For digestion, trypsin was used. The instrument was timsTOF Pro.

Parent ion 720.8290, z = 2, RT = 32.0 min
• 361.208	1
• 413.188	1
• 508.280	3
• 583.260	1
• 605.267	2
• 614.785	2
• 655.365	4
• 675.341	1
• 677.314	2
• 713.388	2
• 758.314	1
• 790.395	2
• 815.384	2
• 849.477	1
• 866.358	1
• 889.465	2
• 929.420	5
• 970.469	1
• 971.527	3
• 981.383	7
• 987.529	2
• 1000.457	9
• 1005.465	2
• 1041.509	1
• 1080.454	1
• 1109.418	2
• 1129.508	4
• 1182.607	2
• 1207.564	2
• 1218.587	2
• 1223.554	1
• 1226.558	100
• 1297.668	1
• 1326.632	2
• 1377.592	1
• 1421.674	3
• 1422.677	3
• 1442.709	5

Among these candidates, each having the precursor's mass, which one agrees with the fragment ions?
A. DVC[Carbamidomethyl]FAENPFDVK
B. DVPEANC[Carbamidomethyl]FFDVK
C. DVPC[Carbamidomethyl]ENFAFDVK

B: DVPEANC[Carbamidomethyl]FFDVK.

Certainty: 99%
Peaks accounted for:
361.208: y3
508.280: y4
605.267: y10-17^2
815.384: y6
929.420: y7
1000.457: y8
1080.454: b9
1129.508: y9
1226.558: y10